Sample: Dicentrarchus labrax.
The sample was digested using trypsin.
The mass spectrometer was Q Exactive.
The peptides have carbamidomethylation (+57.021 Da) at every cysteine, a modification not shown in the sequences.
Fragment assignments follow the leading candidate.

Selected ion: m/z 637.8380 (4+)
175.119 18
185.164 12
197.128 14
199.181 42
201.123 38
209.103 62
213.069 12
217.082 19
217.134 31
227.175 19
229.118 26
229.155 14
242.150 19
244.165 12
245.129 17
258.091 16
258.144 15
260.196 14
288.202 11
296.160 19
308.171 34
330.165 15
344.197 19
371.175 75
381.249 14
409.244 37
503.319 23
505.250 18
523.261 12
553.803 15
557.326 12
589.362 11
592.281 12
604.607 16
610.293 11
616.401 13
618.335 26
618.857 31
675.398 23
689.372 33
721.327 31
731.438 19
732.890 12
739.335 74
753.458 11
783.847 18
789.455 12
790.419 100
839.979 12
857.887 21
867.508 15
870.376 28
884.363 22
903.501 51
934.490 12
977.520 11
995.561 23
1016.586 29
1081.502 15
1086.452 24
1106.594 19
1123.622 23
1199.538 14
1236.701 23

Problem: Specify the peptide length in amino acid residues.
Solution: Residue count: 23.

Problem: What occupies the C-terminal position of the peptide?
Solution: Lysine [K].

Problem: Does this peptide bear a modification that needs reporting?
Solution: No modifications to list.

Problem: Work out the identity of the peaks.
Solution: y2 +IK 260.20; y5 +GSV 503.32; y6 +I 616.40; y7 +H 753.46; y8 +N 867.51; y9 +Q 995.56; y10 +Q 1123.62; y11 +I 1236.70; y11^2 618.86; y12^2 +I 675.40; y14^2 +DI 789.46; y15^2 +T 839.98; b2 +AH 209.10; b3 +V 308.17; b5 +NT 523.26; b6 +S 610.29; b7 +E 739.34; b8 +M 870.38; b10 +TD 1086.45; b11 +I 1199.54; y10-NH3 1106.59; y10-NH3^2 553.80; b5-H2O 505.25; b6-H2O 592.28; b7-H2O 721.33; int(IGS) 258.14; int(TDI) 330.17

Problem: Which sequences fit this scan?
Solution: AHVNTSEMTDIIIQQNHIGSVIK, probability 0.99
Looks chimeric with: CPIITAAVWSR, charge 2, m/z 637.34; its peaks: y1 175.12; b2 258.09; b3 371.18; y5 618.34; y6 689.37; y7 790.42; y8 903.50; y9 1016.59